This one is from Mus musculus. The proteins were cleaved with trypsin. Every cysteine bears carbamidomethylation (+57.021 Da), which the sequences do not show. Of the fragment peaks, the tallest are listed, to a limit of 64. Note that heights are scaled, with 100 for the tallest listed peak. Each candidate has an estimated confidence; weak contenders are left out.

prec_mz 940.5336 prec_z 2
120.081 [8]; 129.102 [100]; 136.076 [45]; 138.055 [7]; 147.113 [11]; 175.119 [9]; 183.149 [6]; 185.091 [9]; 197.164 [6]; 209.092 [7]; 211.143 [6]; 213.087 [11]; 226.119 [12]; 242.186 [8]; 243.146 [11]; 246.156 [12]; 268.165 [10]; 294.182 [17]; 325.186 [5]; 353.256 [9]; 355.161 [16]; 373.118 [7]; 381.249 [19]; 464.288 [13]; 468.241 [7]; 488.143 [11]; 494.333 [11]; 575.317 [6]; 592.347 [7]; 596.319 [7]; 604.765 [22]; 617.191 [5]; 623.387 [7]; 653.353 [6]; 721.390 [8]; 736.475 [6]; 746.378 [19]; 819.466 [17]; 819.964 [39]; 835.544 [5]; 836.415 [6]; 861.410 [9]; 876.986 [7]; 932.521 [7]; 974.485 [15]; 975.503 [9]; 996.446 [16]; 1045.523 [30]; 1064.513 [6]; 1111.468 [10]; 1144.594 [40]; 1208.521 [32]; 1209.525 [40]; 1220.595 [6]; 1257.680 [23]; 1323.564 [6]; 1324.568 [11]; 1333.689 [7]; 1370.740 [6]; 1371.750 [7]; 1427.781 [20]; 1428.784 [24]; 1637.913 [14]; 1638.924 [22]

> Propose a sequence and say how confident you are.
1. KNPLGLIVALDENKEAR (99%)

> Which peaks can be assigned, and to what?
y1 175.119
b2-NH3 226.119
b2 243.146
y2 246.156
int PLG 268.165
int NPL 325.186
int PLGL 381.249
int PLGLI 494.333
b6 623.387
b7 736.475
y6 746.378
y15²⁺ 819.466
b8 835.544
y7 861.410
y8 974.485
y9 1045.523
y10 1144.594
y11 1257.680
y13 1427.781
y13 13C 1428.784
y15 1637.913
y15 13C 1638.924

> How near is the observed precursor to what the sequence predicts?
The calculated m/z equals 940.5336; accordingly, the error equals 0.0 ppm.